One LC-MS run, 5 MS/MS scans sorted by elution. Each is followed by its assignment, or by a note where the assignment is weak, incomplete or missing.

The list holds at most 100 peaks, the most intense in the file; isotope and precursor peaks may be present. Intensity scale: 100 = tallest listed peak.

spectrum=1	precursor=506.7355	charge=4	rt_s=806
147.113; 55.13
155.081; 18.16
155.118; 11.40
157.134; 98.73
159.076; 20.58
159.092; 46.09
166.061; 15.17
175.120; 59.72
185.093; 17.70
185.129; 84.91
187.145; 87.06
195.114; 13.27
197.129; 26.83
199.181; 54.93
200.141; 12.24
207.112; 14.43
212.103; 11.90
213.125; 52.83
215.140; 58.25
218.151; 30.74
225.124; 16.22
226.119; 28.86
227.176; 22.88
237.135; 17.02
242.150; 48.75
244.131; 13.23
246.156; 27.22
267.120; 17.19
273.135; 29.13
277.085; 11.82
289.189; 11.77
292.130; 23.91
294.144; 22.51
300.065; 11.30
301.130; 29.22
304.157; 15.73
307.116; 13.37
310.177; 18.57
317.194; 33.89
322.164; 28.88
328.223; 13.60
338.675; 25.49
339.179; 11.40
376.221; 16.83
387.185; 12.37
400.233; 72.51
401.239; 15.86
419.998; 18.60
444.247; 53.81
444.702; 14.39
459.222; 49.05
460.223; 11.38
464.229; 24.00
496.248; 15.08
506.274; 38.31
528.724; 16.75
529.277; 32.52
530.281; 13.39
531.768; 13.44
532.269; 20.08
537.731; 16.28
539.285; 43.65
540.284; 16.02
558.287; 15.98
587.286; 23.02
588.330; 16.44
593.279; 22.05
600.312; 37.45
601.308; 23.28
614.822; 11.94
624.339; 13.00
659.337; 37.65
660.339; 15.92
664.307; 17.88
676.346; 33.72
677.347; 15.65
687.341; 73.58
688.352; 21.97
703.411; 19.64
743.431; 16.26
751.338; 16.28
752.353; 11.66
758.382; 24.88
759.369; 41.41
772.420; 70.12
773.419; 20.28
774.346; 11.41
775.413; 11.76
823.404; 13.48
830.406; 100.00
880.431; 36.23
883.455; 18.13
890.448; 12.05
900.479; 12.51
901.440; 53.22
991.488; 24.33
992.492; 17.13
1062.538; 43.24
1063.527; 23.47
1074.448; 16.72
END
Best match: [Formyl]-HRHQWDADKASAEM[Oxidation]AAR
Estimated confidence: very likely, 85%
Not ruled out: n/a
PTMs: formylation on the N-terminus and oxidation on M14; Calculated mass: 2022.9079 Da; Source protein: Putative Outer membrane protein, OmpA/MotB family (NITMOv2_0198, A0A0K2G6R5); Stretches of unproven order: A7-D8, K9-A10
Identified fragments: 159.092 [W immonium], 166.061 [b(1)], 175.120 [y(1)], 246.156 [y(2)], 294.144 [b(4)(2+)], 304.157 [b(2)-18], 317.194 [y(3)], 322.164 [b(2)], 387.185 [b(5)(2+)], 400.233 [y(4)-64], 401.239 [y(4)-64+i], 444.702 [b(6)(2+)], 459.222 [b(3)], 460.223 [b(3)+i], 464.229 [y(4)], 528.724 [b(8)-18(2+)], 529.277 [y(5)-64], 530.281 [y(5)-64+i], 537.731 [b(8)(2+)], 587.286 [b(4)], 593.279 [y(5)], 600.312 [y(6)-64], 664.307 [y(6)], 687.341 [y(7)-64], 751.338 [y(7)], 758.382 [y(8)-64], 774.346 [y(14)-18(2+)], 1074.448 [b(8)]

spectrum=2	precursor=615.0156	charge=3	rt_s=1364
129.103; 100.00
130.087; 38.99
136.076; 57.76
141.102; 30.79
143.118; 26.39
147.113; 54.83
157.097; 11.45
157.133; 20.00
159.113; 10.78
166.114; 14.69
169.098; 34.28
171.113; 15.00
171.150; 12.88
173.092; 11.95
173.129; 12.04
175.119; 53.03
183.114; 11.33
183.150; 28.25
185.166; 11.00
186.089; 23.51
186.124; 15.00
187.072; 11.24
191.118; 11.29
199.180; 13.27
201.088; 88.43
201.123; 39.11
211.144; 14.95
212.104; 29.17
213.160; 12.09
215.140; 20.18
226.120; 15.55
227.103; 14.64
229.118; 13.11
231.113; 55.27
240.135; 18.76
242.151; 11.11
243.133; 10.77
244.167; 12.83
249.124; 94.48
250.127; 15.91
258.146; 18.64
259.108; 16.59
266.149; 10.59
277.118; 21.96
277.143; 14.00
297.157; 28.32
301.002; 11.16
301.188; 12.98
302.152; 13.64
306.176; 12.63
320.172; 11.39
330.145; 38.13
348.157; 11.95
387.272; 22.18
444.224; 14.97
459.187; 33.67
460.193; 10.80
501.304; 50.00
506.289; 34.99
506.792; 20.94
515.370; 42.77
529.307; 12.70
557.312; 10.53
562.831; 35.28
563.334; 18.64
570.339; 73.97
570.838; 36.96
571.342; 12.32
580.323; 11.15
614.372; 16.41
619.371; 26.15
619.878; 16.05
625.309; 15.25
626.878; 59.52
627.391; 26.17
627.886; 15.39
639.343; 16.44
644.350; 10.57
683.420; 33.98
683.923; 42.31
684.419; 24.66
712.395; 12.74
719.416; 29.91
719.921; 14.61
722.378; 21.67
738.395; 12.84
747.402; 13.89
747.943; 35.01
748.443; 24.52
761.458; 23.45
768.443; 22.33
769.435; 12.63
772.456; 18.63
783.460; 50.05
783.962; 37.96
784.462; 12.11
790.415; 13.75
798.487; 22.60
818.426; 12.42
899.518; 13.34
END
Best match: EFAELIGQRPADIVRK at M+1
Estimated confidence: near certain, 99%
Not ruled out: n/a
PTMs: none; Calculated mass: 1841.0159 Da; Source protein: Translation initiation factor IF-2 (infB, A0A0K2GJQ7); Stretches of unproven order: E1-F2, G7-R9, P10-D12, I13-R15
Identified fragments: 129.103 [y(1)-18], 130.087 [y(1)-17], 147.113 [y(1)], 249.124 [a(2)], 250.127 [a(2)+i], 259.108 [b(2)-18], 277.118 [b(2)], 330.145 [b(3)-18], 348.157 [b(3)], 459.187 [b(4)-18], 460.193 [b(4)-18+i], 515.370 [y(4)], 570.339 [y(10)(2+)], 570.838 [y(10)(2+)+i], 571.342 [y(10)(2+)+2i], 626.878 [y(11)(2+)], 683.420 [y(12)(2+)], 683.923 [y(12)(2+)+i], 684.419 [y(12)(2+)+2i], 747.943 [y(13)(2+)], 748.443 [y(13)(2+)+i], 783.460 [y(14)(2+)], 783.962 [y(14)(2+)+i], 784.462 [y(14)(2+)+2i], 798.487 [y(7)]

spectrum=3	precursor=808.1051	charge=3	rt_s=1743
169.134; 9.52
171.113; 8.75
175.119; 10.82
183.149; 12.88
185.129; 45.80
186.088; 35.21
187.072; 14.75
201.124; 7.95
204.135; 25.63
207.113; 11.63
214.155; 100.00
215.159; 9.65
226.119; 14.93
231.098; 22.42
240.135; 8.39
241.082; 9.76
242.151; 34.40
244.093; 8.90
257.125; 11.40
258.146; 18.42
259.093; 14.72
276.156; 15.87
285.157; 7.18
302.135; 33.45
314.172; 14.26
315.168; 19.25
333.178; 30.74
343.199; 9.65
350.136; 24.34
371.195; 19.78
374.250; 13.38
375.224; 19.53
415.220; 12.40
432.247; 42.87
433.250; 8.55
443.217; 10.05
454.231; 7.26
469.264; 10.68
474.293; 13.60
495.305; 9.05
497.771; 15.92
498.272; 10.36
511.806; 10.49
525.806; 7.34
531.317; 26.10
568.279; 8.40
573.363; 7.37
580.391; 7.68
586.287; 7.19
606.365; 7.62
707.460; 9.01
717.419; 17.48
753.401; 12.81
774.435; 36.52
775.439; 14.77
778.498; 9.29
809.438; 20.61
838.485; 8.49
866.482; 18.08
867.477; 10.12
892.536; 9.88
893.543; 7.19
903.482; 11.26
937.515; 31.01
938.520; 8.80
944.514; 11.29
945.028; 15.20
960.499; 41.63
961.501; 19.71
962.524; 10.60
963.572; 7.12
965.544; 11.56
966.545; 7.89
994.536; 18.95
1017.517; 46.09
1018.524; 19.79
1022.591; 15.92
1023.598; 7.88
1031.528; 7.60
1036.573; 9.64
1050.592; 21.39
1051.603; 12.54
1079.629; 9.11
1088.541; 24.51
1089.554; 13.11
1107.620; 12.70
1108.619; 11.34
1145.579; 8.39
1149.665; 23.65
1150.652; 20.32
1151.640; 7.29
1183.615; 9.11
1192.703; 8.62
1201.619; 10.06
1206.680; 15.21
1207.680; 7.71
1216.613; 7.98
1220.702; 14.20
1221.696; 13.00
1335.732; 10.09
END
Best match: ALEEPIRQIVANAGGEGSVVVEK[Carbamidomethyl]
Estimated confidence: toss-up, 60%
Not ruled out: ALEEPIRQIVANAGGEGSVVVE[Carbamidomethyl]K - long shot, 5%
Identified fragments (first sequence): 185.129 [b(2)], 186.088 [AGG internal], 204.135 [y(1)], 244.093 [GGE internal], 257.125 [ANA internal], 285.157 [VAN internal], 314.172 [b(3)], 315.168 [y(2)-18], 333.178 [y(2)], 343.199 [GSVV internal], 415.220 [y(3)-17], 432.247 [y(3)], 433.250 [y(3)+i], 443.217 [b(4)], 469.264 [b(8)(2+)], 495.305 [PIRQ internal], 525.806 [b(9)(2+)], 531.317 [y(4)], 707.460 [PIRQIV internal], 717.419 [y(6)], 774.435 [y(7)], 775.439 [y(7)+i], 903.482 [y(8)], 937.515 [b(8)], 938.520 [b(8)+i], 960.499 [y(9)], 961.501 [y(9)+i], 1017.517 [y(10)], 1018.524 [y(10)+i], 1036.573 [b(21)-18(2+)], 1050.592 [b(9)], 1051.603 [b(9)+i], 1149.665 [b(10)], 1192.703 [a(11)], 1220.702 [b(11)], 1221.696 [b(11)+i]

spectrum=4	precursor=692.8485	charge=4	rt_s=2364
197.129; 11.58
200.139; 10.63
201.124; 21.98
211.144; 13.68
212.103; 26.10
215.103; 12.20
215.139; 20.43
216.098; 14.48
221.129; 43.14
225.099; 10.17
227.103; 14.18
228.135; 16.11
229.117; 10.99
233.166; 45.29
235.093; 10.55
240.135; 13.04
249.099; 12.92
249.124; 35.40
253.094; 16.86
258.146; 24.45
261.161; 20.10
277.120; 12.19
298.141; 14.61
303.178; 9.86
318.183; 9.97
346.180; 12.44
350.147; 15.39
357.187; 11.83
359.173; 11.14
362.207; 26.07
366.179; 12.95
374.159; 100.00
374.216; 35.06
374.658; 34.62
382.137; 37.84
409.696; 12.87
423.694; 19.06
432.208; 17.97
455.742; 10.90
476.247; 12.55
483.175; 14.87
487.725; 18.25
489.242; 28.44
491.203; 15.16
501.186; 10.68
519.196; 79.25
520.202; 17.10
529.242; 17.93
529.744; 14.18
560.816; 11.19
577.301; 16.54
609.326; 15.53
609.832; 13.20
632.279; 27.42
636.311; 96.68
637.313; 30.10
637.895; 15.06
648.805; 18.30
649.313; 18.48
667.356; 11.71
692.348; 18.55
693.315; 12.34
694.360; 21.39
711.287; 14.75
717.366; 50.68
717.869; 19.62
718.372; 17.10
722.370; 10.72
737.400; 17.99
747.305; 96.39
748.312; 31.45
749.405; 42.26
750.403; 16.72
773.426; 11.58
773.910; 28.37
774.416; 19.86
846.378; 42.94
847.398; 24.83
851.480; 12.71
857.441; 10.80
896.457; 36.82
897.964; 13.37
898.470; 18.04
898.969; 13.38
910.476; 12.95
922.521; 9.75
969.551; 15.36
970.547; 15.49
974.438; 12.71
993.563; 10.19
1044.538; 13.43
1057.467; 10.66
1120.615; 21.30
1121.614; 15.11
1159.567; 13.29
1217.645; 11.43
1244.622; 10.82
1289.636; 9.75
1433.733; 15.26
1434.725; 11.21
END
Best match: [Formyl]-SHEHIDVQTFITDLERELTNSQK
Estimated confidence: likely, 80%
Not ruled out: n/a
Identified fragments: 225.099 [a(2)], 253.094 [b(2)], 258.146 [y(2)-17], 359.173 [b(9)(3+)], 362.207 [y(3)], 366.179 [HID internal], 374.159 [b(6)(2+)], 374.658 [b(6)(2+)+i], 382.137 [b(3)], 423.694 [b(7)(2+)], 476.247 [y(4)], 487.725 [b(8)(2+)], 491.203 [a(4)], 501.186 [b(4)-18], 519.196 [b(4)], 520.202 [b(4)+i], 529.242 [b(9)-18(2+)], 529.744 [b(9)-18(2+)+i], 577.301 [y(5)], 609.326 [y(10)(2+)], 609.832 [y(10)(2+)+i], 632.279 [b(5)], 717.366 [y(12)(2+)], 717.869 [y(12)(2+)+i], 718.372 [y(12)(2+)+2i], 747.305 [b(6)], 748.312 [b(6)+i], 773.910 [y(13)(2+)], 774.416 [y(13)(2+)+i], 846.378 [b(7)], 897.964 [y(15)(2+)], 898.470 [y(15)(2+)+i], 898.969 [y(15)(2+)+2i], 974.438 [b(8)], 1057.467 [b(9)-18], 1217.645 [y(10)], 1433.733 [y(12)], 1434.725 [y(12)+i]

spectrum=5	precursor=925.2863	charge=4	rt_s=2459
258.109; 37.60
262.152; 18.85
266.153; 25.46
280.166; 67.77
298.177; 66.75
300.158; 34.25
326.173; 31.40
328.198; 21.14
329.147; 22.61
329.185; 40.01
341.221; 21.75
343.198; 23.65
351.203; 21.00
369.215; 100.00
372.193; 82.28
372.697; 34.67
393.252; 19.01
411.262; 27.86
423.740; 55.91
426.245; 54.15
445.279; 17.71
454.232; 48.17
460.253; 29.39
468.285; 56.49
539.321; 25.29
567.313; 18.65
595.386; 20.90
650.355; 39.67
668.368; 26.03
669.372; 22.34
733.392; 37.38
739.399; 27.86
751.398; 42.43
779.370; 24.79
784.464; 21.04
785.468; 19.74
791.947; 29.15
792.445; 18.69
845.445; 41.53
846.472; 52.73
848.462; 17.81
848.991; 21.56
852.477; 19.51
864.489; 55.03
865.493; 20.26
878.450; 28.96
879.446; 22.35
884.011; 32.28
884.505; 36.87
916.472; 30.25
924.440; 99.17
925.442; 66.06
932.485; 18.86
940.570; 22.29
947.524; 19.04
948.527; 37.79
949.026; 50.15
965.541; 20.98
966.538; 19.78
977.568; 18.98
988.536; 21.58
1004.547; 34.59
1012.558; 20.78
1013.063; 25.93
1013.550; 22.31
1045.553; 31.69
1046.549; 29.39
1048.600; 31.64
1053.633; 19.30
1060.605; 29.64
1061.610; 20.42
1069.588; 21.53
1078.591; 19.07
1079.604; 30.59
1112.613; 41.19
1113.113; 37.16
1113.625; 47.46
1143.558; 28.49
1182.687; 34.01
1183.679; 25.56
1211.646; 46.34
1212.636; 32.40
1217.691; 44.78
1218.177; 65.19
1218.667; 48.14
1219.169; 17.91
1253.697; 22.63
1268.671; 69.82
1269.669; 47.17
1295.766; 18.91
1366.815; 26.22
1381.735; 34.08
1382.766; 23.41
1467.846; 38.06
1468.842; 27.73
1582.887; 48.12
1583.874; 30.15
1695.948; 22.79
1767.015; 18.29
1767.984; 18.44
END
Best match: LTPIDQPVTLLAPISLQEAIDTAIELRPEIVQAK at M+2
Estimated confidence: near certain, 99%
Not ruled out: n/a
PTMs: none; Calculated mass: 3695.0761 Da; Source protein: Putative Outer membrane efflux protein (NITMOv2_3577, A0A0K2GGL0); Stretches of unproven order: L1-Q6, P7-V8, L10-A12, P13-I14, S15-L16, P28-I30, V31-K34
Identified fragments: 280.166 [PVT-18 internal], 298.177 [PVT internal], 300.158 [AID internal], 326.173 [PID internal], 328.198 [y(3)-18], 329.147 [QEA internal], 329.185 [y(3)-17], 341.221 [IVQ internal], 369.215 [APIS internal], 411.262 [PVTL internal], 445.279 [y(4)], 454.232 [PIDQ internal], 539.321 [PISLQ internal], 567.313 [PEIVQ internal], 595.386 [PVTLLA internal], 650.355 [b(6)-18], 668.368 [b(6)], 669.372 [b(6)+i], 784.464 [y(7)], 785.468 [y(7)+i], 791.947 [y(14)(2+)], 792.445 [y(14)(2+)+i], 846.472 [b(8)-18], 864.489 [b(8)], 865.493 [b(8)+i], 884.011 [y(16)(2+)], 884.505 [y(16)(2+)+i], 940.570 [y(8)], 947.524 [b(9)-18], 948.527 [y(17)(2+)], 949.026 [y(17)(2+)+i], 965.541 [b(9)], 966.538 [b(9)+i], 1012.558 [y(18)(2+)], 1013.063 [y(18)(2+)+i], 1053.633 [y(9)], 1060.605 [b(10)-18], 1061.610 [b(10)-18+i], 1112.613 [y(20)(2+)], 1113.113 [y(20)(2+)+i], 1182.687 [y(10)], 1217.691 [y(22)(2+)], 1295.766 [y(11)], 1366.815 [y(12)], 1467.846 [y(13)], 1468.842 [y(13)+i], 1582.887 [y(14)], 1695.948 [y(15)], 1767.015 [y(16)]

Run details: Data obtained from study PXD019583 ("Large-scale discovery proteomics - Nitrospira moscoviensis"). Source organism: Nitrospira moscoviensis. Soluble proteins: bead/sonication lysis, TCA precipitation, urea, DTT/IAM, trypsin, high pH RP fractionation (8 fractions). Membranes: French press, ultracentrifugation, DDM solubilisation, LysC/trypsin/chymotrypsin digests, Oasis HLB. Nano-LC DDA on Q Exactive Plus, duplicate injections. The sample: strain: M-1; genome: NZ_CP011801.1; material: cells; medium: NOB mineral salts medium with nitrite; setting: membrane bioreactor, steady state; extract: membrane protein fraction (DDM solubilised). Proteins were digested with trypsin.